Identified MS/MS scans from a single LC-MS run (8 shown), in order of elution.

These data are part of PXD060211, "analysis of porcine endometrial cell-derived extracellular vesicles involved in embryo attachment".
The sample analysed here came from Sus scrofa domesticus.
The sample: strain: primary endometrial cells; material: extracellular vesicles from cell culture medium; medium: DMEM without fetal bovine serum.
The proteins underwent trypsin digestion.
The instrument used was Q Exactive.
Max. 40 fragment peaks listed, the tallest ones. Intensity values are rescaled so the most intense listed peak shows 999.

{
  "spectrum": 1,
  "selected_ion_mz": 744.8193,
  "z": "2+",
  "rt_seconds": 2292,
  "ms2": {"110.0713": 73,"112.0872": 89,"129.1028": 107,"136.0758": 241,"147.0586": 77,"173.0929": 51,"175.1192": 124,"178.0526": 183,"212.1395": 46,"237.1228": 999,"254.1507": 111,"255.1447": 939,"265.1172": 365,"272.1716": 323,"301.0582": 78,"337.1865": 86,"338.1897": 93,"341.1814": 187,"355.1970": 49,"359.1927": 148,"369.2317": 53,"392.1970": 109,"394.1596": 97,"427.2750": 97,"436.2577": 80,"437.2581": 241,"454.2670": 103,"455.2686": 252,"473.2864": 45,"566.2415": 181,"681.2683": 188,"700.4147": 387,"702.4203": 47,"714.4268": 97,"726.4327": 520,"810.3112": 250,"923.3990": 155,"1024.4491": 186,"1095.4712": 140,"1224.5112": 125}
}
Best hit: TYEATLEDC[+71.0371]C[+71.0371]AK (90%)
Observed mass: 1487.624 Da
Peak annotations:
mz,ion
392.20,y3
681.27,y5
810.31,y6
1024.45,y8
1095.47,y9
1224.51,y10
265.12,b2
394.16,b3
566.24,b5
923.40,b8
129.10,y1-H2O
237.12,a2
136.08,imm. Y

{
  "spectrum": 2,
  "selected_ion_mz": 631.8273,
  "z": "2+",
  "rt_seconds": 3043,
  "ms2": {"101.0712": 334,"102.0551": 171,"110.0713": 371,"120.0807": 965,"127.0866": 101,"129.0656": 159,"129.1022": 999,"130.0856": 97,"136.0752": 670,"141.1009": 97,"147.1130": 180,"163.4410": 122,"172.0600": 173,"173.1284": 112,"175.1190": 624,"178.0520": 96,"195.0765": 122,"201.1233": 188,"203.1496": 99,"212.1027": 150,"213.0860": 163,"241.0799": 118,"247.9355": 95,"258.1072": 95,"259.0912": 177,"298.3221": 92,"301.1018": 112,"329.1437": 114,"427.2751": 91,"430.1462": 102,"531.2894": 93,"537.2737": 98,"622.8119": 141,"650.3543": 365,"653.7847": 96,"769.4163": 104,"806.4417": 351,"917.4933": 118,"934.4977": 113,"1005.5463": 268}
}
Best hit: QEAQGVLSQFR (99%)
Modifications: none
Observed mass: 1261.640 Da
Order not fixed by the main ion series: Q1-E2, G5-V6, S8-F10
Peak annotations:
mz,ion
175.12,y1
537.27,y4
650.35,y5
806.44,y7
934.50,y8
1005.55,y9
258.11,b2
329.14,b3
917.49,y8-NH3
241.08,b2-NH3
101.07,a1
622.81,precursor-H2O²⁺
173.13,internal-LS-CO
201.12,internal-LS
102.06,imm. E
120.08,imm. F

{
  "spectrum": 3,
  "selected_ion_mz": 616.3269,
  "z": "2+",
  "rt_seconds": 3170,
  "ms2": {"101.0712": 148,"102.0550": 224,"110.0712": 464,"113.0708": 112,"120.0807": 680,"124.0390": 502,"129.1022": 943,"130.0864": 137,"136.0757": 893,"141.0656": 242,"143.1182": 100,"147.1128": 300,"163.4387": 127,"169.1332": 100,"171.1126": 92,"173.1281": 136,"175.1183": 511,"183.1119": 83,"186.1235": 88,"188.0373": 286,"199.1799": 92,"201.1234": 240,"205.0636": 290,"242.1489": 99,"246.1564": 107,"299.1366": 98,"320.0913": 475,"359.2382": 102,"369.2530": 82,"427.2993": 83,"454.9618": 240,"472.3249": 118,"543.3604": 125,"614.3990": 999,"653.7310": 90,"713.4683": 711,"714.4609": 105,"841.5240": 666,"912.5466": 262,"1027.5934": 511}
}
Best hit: GM(ox)DAQVAALIAR (99%)
Modifications: oxidation on M2
Observed mass: 1230.639 Da
Order not fixed by the main ion series: G1-M2
Peak annotations:
mz,ion
175.12,y1
246.16,y2
359.24,y3
472.32,y4
543.36,y5
614.40,y6
713.47,y7
841.52,y8
1027.59,y10
205.06,b2
320.09,b3
141.07,b2-CH4SO
143.12,internal-VA-CO
171.11,internal-VA
242.15,internal-VAA
101.07,imm. Q

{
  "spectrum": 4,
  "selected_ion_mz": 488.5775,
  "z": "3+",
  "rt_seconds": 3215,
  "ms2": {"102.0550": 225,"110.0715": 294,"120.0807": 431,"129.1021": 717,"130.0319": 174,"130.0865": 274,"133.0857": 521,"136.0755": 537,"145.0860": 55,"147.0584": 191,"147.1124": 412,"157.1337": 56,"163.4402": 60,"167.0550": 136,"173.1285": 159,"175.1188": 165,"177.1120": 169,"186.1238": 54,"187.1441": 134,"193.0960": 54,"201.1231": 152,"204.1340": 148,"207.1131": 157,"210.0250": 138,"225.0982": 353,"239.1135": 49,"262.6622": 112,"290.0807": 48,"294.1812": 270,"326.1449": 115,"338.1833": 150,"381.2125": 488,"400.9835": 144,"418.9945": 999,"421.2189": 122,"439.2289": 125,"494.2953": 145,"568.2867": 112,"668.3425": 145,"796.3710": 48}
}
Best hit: ISHTLEDC[+71.0371]ISFK (90%)
Observed mass: 1462.711 Da
Peak annotations:
mz,ion
147.11,y1
294.18,y2
381.21,y3
494.30,y4
668.34,y5
201.12,b2
338.18,b3
439.23,b4
129.10,y1-H2O
130.09,y1-NH3
421.22,b4-H2O
173.13,a2
326.14,internal-SHT
102.06,imm. E
110.07,imm. H
120.08,imm. F

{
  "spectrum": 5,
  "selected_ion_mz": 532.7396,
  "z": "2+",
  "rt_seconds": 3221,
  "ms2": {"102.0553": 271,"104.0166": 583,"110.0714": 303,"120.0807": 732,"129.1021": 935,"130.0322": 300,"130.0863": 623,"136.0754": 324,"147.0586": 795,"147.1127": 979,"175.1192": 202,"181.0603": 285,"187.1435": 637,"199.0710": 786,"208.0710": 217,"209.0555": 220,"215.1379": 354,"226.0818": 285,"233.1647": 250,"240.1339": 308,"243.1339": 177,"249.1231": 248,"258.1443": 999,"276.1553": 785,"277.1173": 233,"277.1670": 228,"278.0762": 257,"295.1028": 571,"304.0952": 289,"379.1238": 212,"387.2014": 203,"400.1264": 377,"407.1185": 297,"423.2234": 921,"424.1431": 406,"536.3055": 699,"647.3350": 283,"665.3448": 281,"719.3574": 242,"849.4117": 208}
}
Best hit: [-17.0265]-QNC[+71.0371]ELFEK (90%)
Observed mass: 1063.465 Da
Peak annotations:
mz,ion
147.11,y1
276.16,y2
423.22,y3
536.31,y4
665.34,y5
226.08,b2
400.13,b3
129.10,y1-H2O
130.09,y1-NH3
258.14,y2-H2O
647.34,y5-H2O
208.07,b2-H2O
209.06,b2-NH3
215.14,internal-EL-CO
243.13,internal-EL
249.12,internal-FE-CO
277.12,internal-FE
304.10,internal-C[+71.0371]E
102.06,imm. E
120.08,imm. F

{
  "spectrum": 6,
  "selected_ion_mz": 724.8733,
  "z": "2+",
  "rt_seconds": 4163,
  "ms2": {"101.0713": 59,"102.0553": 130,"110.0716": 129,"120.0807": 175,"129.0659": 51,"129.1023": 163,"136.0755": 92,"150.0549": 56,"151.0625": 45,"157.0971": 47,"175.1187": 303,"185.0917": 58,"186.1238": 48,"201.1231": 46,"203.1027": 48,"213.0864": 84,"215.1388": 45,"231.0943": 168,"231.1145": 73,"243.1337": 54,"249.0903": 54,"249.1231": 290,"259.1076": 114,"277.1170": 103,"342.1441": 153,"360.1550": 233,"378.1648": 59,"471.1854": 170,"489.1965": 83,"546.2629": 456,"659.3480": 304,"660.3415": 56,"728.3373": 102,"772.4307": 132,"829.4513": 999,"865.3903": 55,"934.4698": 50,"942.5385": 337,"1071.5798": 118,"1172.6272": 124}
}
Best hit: EFTEIGLLGAQDR (99%)
Modifications: none
Observed mass: 1447.732 Da
Order not fixed by the main ion series: E1-F2, G9-D12
Peak annotations:
mz,ion
175.12,y1
546.26,y5
659.35,y6
772.43,y7
829.45,y8
942.54,y9
1071.58,y10
1172.63,y11
277.12,b2
378.16,b3
259.11,b2-H2O
360.16,b3-H2O
489.20,b4-H2O
102.06,a1
249.12,a2
129.07,internal-GA
215.14,internal-EI-CO
243.13,internal-EI
101.07,imm. Q
120.08,imm. F

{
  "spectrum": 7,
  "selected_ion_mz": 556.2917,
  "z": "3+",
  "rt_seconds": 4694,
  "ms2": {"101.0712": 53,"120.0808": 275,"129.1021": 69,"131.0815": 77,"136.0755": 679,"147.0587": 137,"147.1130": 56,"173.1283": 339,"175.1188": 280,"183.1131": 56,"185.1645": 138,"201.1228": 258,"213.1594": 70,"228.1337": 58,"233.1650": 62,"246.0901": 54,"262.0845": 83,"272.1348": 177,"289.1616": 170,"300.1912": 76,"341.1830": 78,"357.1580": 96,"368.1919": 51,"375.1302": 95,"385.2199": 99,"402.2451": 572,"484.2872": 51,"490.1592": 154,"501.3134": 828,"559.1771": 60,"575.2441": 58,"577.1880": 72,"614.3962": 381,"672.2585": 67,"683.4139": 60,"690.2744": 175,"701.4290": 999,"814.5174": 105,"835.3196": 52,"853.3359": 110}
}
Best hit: LSC[+71.0371]AEDYLSLVLNR (90%)
Observed mass: 1665.853 Da
Peak annotations:
mz,ion
175.12,y1
289.16,y2
402.25,y3
501.31,y4
614.40,y5
701.43,y6
814.52,y7
201.12,b2
575.24,b5
690.27,b6
853.34,b7
272.13,y2-NH3
385.22,y3-NH3
484.29,y4-NH3
683.41,y6-H2O
183.11,b2-H2O
357.16,b3-H2O
672.26,b6-H2O
835.32,b7-H2O
173.13,a2
185.16,internal-LV-CO
213.16,internal-LV
228.13,internal-LN
246.09,internal-C[+71.0371]A
262.08,internal-SC[+71.0371]
300.19,internal-SLV
375.13,internal-C[+71.0371]AE
490.16,internal-C[+71.0371]AED
136.08,imm. Y

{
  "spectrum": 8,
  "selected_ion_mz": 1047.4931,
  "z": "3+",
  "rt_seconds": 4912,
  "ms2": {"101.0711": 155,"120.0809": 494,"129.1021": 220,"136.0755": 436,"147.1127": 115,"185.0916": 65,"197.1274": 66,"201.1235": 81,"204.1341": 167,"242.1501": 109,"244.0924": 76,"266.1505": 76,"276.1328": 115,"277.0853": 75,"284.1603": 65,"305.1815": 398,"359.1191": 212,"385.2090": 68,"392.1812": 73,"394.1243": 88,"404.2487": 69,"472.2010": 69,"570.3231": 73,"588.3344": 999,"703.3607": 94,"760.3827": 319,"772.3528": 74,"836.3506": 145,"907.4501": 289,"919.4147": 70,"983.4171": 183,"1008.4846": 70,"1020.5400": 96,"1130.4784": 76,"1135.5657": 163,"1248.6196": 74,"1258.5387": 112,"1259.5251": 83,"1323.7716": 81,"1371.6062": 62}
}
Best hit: ILM(ox)EM(ox)GEFFQIQDDYLDLFGDPSVTGK (99%)
Modifications: oxidation on M3 and oxidation on M5
Observed mass: 3139.457 Da
Order not fixed by the main ion series: I1-E7, I11-L16, P22-S23
Peak annotations:
mz,ion
147.11,y1
204.13,y2
305.18,y3
404.25,y4
588.33,y6
703.36,y7
760.38,y8
907.45,y9
1020.54,y10
1135.57,y11
836.35,b7
983.42,b8
1130.48,b9
1258.54,b10
129.10,y1-H2O
570.32,y6-H2O
772.35,b7-CH4SO
919.41,b8-CH4SO
185.09,internal-PS
201.12,internal-VT
242.15,internal-QI
244.09,internal-QD
266.15,internal-PSV-H2O
276.13,internal-FQ
277.09,internal-M(ox)E
284.16,internal-PSV
359.12,internal-QDD
385.21,internal-PSVT
392.18,internal-DYL
394.12,internal-DDY
472.20,internal-IQDD
101.07,imm. Q
120.08,imm. F
136.08,imm. Y